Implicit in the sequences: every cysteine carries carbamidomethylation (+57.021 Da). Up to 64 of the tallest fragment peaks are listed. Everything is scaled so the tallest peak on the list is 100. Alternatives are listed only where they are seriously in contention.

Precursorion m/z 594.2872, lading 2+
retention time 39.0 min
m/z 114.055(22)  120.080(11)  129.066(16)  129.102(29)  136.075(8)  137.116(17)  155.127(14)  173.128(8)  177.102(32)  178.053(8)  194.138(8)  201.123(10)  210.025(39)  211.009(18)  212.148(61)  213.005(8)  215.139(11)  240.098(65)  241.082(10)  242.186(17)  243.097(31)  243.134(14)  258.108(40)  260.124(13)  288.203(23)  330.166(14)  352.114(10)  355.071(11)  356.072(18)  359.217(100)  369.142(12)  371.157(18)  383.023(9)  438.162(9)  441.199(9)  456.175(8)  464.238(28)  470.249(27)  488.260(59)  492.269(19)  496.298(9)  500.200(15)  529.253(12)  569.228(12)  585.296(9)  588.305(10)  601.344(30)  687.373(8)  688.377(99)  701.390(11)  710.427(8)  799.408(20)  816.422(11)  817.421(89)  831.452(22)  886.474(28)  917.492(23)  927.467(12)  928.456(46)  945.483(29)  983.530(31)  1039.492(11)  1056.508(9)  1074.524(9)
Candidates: unidentified

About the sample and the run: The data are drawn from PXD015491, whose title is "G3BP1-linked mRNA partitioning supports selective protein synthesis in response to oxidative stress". The biological source of the sample is Homo sapiens. Experimental condition: strain: PC-3; material: cells; extract: streptavidin pull-down of APEX-biotinylated proteins; silac mix: light empty-vector APEX control and heavy APEX-G3BP1. Proteolysis: trypsin. Fragment spectra were generated by HCD and measured on Orbitrap Fusion Lumos.